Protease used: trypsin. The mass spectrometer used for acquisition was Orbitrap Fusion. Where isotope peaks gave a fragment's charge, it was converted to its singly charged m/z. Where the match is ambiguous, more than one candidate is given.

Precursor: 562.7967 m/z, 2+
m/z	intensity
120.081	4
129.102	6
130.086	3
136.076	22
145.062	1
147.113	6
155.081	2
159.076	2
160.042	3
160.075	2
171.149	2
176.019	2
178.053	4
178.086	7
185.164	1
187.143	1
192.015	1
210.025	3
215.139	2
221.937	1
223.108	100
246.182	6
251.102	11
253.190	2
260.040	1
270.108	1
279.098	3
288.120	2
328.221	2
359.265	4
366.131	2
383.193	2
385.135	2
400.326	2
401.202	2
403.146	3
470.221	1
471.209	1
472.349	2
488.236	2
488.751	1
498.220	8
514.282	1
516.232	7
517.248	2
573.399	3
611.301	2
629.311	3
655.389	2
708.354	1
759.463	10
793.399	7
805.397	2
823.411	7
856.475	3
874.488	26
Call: SYDGETLIVK
Estimated confidence: near certain
Not ruled out: none
Error: +2.4 ppm
Cleavages seen: 7 of 9
Measured neutral mass: 1123.579 Da
Order not shown by the fragments: S1-Y2, G4-E5
Annotated peaks:
| m/z | ion |
|---|---|
| 129.102 | y1-H2O+ |
| 130.086 | y1-NH3+ |
| 136.076 | imm. Y |
| 147.113 | y1+ |
| 187.143 | internal TL-CO |
| 215.139 | internal TL |
| 223.108 | a2+ |
| 246.182 | y2+ |
| 251.102 | b2+ |
| 270.108 | internal GET-H2O |
| 279.098 | internal YD |
| 288.120 | internal GET |
| 328.221 | internal TLI |
| 359.265 | y3+ |
| 366.131 | b3+ |
| 401.202 | internal GETL |
| 403.146 | internal DGET |
| 472.349 | y4+ |
| 573.399 | y5+ |
| 759.463 | y7+ |
| 856.475 | y8-H2O+ |
| 874.488 | y8+ |